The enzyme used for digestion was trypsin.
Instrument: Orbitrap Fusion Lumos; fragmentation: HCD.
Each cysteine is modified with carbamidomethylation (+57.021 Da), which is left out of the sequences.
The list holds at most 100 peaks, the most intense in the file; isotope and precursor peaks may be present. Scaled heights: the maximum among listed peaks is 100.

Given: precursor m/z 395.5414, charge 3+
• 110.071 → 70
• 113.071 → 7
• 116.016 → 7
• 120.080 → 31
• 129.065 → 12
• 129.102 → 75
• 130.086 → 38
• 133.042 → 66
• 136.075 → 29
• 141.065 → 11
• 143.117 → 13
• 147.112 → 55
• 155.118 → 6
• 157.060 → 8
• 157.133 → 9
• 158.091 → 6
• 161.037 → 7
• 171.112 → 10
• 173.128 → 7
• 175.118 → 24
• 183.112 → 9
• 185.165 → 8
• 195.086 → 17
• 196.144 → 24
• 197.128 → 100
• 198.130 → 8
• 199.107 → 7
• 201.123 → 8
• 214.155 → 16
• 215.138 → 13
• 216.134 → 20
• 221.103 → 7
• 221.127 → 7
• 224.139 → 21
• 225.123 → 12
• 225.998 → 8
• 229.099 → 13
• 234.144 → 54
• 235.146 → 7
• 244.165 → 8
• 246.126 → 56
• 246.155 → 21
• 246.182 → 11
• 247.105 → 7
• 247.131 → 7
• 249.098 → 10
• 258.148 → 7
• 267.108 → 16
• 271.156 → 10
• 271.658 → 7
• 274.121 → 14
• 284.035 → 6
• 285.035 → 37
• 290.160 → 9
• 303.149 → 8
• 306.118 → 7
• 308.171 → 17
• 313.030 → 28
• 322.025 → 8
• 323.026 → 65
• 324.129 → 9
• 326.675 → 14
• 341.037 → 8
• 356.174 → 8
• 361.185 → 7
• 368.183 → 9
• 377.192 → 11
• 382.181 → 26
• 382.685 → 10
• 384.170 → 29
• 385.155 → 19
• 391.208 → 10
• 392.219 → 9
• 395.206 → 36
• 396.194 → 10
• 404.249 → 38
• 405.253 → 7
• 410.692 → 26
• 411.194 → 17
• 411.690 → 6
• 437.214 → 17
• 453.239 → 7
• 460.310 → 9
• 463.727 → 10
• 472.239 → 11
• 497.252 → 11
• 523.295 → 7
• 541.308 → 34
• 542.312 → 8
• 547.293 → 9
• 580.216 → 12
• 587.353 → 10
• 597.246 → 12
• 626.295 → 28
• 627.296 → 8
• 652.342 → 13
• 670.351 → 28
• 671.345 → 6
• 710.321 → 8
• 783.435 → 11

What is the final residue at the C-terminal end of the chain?
K = lysine.

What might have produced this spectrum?
1) QLCLEHGISK	near certain, 99%

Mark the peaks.
129.102 y1-H2O | 110.071 immonium H | 133.042 immonium C(cam) | 147.112 y1 | 234.144 y2 | 404.249 y4 | 130.086 y1-NH3 | 541.308 y5 | 384.170 b3-H2O | 626.295 b5-H2O | 670.351 y6 | 382.181 b6-H2O^2+ | 410.692 b7-H2O^2+ | 224.139 b2-H2O | 216.134 y2-H2O | 385.155 b3-NH3 | 437.214 internal LEHG | 411.194 b7-H2O^2+ M+1 | 308.171 internal HGI | 214.155 a2 | 326.675 y6-H2O^2+ | 652.342 y6-H2O | 225.123 b2-NH3 | 472.239 y8^2+ | 783.435 y7 | 497.252 b4-H2O | 271.156 y5^2+ | 463.727 y8-NH3^2+ | 382.685 b6-H2O^2+ M+1 | 324.129 internal EHG | 392.219 y7^2+ | 542.312 y5 M+1 | 627.296 b5-H2O M+1 | 405.253 y4 M+1 | 306.118 internal EHG-H2O | 523.295 y5-H2O | 235.146 y2 M+1 | 271.658 y5^2+ M+1

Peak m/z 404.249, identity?
At m/z 404.249: y4, corresponding to the last 4 residues (GISK), charge 1+.

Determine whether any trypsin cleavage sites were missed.
Zero missed sites.

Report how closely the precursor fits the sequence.
Theoretical m/z 395.5413; mass error +0.4 ppm.

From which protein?
Tubulin gamma-2 chain (TUBG2, P38558), residues 24 to 33; number of other genes with the same peptide: 2.